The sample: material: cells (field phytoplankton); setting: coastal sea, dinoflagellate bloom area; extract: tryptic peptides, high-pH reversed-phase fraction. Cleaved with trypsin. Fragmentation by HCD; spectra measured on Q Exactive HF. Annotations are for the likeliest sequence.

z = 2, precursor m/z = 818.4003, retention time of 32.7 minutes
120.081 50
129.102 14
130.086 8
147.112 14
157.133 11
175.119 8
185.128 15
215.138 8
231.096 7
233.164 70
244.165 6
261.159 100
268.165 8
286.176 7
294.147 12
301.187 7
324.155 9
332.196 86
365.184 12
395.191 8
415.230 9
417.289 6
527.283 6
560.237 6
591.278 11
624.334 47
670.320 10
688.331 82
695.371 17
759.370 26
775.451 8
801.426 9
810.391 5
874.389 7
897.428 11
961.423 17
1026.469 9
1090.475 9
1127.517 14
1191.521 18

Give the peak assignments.
120.08	Imm-F
129.10	y1-H2O
130.09	y1-NH3
147.11	y1
157.13	internal LA-CO
185.13	internal LA
215.14	internal LT
231.10	internal TE
233.16	a2
261.16	b2
268.17	internal ALT-H2O
286.18	internal ALT
294.15	y2
301.19	y3-CH4SO
324.16	internal PPE
332.20	b3
365.18	y3
395.19	internal APPE
527.28	y5-CH4SO
591.28	y5
624.33	y6-CH4SO
670.32	y6-H2O
688.33	y6
695.37	y7-CH4SO
759.37	y7
874.39	y8
897.43	y9-CH4SO
961.42	y9
1026.47	y10-CH4SO
1090.48	y10
1127.52	y11-CH4SO
1191.52	y11

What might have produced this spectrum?
FLALTESDAPPEAM(+15.99)K
Confidence in the match: 99%

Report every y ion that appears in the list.
y1, y2, y3, y5, y6, y7, y8, y9, y10 and y11.

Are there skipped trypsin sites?
It has none.